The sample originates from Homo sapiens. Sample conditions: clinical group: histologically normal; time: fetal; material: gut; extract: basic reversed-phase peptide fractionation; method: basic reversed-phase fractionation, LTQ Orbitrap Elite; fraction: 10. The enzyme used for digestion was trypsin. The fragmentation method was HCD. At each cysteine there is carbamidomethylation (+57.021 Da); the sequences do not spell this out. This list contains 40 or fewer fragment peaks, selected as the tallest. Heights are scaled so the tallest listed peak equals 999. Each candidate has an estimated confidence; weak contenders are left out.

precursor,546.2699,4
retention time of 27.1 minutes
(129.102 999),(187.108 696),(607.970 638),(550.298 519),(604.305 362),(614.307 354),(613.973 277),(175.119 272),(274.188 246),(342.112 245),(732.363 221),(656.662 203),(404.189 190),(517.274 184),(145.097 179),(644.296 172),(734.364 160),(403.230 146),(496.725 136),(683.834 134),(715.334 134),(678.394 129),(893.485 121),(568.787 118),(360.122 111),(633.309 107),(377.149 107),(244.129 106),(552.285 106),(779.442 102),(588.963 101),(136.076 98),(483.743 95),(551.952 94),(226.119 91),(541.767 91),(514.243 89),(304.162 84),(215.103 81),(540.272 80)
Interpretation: DVKDKETTENENTKFEVR (prob. 0.99)
Modifications: none | Precursor error: -2.0 ppm | Bond coverage: 12 of 17 | Protein match: Secretogranin-1 (CHGB, P05060) | Position in protein: 67-84 | Organism: Homo sapiens | Observed mass: 2181.050 Da
Peaks accounted for: 175.119 y1; 187.108 a2; 215.103 b2; 244.129 KD internal; 274.188 y2; 403.230 y3; 541.767 precursor-H2O^4; 550.298 y4; 568.787 y9^2; 633.309 y10^2; 656.662 y16^3; 678.394 y5; 683.834 y11^2; 734.364 y12^2; 779.442 y6; 893.485 y7